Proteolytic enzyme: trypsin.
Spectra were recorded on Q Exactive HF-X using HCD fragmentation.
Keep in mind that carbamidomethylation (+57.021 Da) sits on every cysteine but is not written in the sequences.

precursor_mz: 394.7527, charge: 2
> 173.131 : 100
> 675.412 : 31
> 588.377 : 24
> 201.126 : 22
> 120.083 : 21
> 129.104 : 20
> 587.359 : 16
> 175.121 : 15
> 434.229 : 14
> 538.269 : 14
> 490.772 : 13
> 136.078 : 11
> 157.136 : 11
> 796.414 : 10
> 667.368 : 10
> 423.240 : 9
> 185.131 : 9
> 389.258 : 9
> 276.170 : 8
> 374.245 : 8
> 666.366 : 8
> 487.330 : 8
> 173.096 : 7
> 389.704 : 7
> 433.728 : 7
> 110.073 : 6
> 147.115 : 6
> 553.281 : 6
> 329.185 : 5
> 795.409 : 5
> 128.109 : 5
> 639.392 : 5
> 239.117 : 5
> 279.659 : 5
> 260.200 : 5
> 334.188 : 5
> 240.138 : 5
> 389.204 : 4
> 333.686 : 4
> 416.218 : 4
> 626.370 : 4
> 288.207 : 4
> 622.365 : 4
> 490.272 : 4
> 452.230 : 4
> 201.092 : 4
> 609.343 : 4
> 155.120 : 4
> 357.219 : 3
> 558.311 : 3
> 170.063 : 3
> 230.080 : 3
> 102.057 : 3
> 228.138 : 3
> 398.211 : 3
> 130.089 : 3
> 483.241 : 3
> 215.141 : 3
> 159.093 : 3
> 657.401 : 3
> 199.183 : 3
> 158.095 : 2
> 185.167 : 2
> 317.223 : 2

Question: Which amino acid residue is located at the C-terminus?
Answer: K, lysine.

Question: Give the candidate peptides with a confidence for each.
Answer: LSTLNLK
Chance of being right: 0.99

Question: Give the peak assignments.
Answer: [(129.10, "y1-H2O"), (130.09, "y1-NH3"), (147.12, "y1"), (173.13, "a2"), (201.13, "b2"), (260.20, "y2"), (329.19, "internal TLN"), (357.22, "y3-NH3"), (374.25, "y3"), (416.22, "internal STLN"), (487.33, "y4"), (588.38, "y5"), (657.40, "y6-H2O"), (675.41, "y6")]
Further peaks fit a co-eluting peptide: SLLAEKDFTR, 3+, precursor 393.89. Ions: y1 175.12, y2 276.17, y3 423.24, y4 538.27, y5 666.37, y6 795.41